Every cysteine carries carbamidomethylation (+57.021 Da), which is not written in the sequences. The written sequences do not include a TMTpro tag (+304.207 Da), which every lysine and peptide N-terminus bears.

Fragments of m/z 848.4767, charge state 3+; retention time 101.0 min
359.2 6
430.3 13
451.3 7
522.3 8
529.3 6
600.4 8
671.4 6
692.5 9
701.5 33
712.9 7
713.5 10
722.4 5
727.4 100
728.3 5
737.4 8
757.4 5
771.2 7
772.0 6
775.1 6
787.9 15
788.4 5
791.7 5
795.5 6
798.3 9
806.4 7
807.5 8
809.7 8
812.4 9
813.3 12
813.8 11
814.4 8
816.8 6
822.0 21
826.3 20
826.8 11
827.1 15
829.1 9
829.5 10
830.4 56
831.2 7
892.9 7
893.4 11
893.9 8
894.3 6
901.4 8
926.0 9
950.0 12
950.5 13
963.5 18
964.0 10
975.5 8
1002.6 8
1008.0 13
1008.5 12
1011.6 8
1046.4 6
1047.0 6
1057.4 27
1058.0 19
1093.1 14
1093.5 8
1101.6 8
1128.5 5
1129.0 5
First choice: VLPLGGAADGTWVTETAAVAALR [high, 99%]
Mods: only the fixed ones
Formula: C108[13C]7H188N28[15N]2O34
Share of listed intensity explained: 36%
Bond coverage: 9 of 22
Protein: Nucleopolyhedrovirus P10 family protein (KY5_1754, A0A291Q591)
Protein positions: 19-41
Stretches of unproven order: V1-L4, G5-W12, E15-T16, A21-R23
Annotation:
359.2: y3
430.3: y4
451.3: y9++
529.3: y5
600.4: y6
671.4: y7
712.9: b12-H2O++
727.4: b4
728.3: b4 isotope
822.0: b14++
901.4: y9
963.5: b17-H2O++
1002.6: y10
1008.0: b18++
1057.4: b19++
1093.1: b20++
1101.6: y11

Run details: The sample was sourced from Streptomyces formicae. Protein cleavage by trypsin. The spectra come from Orbitrap Eclipse, and fragmentation was by CID. Low-resolution MS/MS; allow 0.5 m/z on fragment masses.